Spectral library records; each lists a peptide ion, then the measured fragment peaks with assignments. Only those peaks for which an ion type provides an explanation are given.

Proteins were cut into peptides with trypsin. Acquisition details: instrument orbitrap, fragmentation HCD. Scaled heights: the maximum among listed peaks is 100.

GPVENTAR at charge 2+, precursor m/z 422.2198
127.087 92 a2
155.082 96 b2
158.093 8 y1-17
169.134 22 int. PV-28
175.120 36 y1
197.129 7 int. PV
226.156 8 a3
246.157 7 y2
254.151 6 b3
347.205 7 y3
393.709 9 y7^2
444.221 8 y4-17
461.249 40 y4
572.282 11 y5-18
573.267 5 y5-17
590.292 100 y5
689.361 85 y6
Confidence in the match: 0.99

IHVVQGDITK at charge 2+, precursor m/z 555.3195
101.071 17 imm(Q)
110.072 77 imm(H)
129.103 71 y1-18
130.087 34 y1-17
147.114 54 y1
209.141 33 int. HV-28
223.157 32 a2
230.151 9 y2-18
237.136 25 int. HV
248.162 39 y2
251.152 100 b2
301.116 20 int. QGD
350.221 40 b3
361.247 13 y3
400.185 13 int. VQGD
498.780 27 y9^2
533.296 19 y5
661.354 18 y6
749.398 20 b7
760.425 43 y7
859.494 42 y8
Confidence in the match: 0.99